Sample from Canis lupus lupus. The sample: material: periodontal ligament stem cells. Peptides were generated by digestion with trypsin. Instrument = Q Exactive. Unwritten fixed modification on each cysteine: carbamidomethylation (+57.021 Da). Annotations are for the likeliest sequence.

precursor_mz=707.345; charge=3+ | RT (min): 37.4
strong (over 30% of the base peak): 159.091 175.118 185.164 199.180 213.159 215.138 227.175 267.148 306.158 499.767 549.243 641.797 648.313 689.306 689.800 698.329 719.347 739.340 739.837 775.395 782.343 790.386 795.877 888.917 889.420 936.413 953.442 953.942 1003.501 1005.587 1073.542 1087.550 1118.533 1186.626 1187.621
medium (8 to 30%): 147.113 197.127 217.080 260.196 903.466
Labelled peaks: 175.118 (y1), 306.158 (y2), 549.243 (y5), 648.313 (y6), 719.347 (y7), 790.386 (y8), 903.466 (y9), 1087.550 (y11), 888.917 (y17^2), 782.343 (b6), 936.413 (b8), 215.138 (a2), 159.091 (imm. W), 889.420 (y17^2 iso1)
Assignment: IETDHWPGPPSLAAVGADMR (tentative, 55%) / ITEDHWPGPPSLAAVGADMR (tentative, 45%)